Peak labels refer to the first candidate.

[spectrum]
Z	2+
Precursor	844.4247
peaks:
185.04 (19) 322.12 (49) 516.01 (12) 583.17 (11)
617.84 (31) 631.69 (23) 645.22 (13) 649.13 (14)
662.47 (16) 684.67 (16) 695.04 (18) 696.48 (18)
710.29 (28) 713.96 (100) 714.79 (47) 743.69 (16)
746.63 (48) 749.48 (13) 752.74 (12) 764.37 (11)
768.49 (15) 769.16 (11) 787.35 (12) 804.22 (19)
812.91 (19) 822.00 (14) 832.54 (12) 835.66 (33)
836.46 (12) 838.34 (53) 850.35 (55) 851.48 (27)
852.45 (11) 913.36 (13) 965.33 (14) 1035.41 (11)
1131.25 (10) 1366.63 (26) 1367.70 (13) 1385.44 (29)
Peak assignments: y1 at 185.04, y2 at 322.12, y8 at 850.35, y9 at 965.33, y11^2+ at 645.22, y12 at 1385.44, b6 at 838.34, b12 at 1366.63, prec-H2O^2+ at 835.66, y8 isotope at 851.48, b12 isotope at 1367.70
Likeliest peptide: K(+8.01)R(+10.01)PWHDGPGTSEHR(+10.01)
Confidence: 0.99
Formula: C53[13C]18H106N16[15N]10O21
Theoretical neutral mass: 1686.8333 Da
Precursor mass error: +0.9 ppm

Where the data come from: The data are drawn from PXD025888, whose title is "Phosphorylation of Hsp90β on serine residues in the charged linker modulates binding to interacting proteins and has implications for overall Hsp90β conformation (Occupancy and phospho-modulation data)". Taxon: Homo sapiens. The data come from Orbitrap Fusion. Low-resolution MS/MS; allow 0.5 m/z on fragment masses.